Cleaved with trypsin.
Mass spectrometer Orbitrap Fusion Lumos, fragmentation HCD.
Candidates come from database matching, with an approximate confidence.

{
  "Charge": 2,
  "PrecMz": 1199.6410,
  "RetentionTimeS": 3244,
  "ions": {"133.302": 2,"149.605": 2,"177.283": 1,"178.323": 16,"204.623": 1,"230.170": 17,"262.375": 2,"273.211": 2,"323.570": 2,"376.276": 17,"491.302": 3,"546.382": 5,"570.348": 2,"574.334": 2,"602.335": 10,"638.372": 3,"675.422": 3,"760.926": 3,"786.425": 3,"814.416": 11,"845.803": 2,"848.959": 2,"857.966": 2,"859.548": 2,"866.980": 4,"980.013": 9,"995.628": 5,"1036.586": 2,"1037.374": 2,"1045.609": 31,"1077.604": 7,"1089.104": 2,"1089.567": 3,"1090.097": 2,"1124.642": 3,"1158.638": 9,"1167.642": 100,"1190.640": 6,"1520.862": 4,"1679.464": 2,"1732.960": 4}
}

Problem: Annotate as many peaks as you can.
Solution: 376.276 [y1 +K(+229.16)], 491.302 [y2 +D], 638.372 [y3 +F], 995.628 [y4 +K(+229.16)], 1077.604 [y12^2+], 602.335 [b3 +(+42.01)-SDK(+229.16)], 814.416 [b5 +PD], 1732.960 [y11-CH4SO], 1045.609 [y12-CH4SO^2+], 574.334 [a3], 786.425 [a5], 1167.642 [p-CH4SO^2+], 1190.640 [p-H2O^2+], 570.348 [DK(+229.16)P internal], 230.170 [tag ion]

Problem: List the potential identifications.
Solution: (+42.01)-SDK(+229.16)PDM(+15.99)AEIEK(+229.16)FDK(+229.16)
Confidence in the match: almost certain
Not ruled out: -

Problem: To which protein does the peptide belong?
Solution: Thymosin beta-4 (TMSB4X, P62328), residues 2 to 15.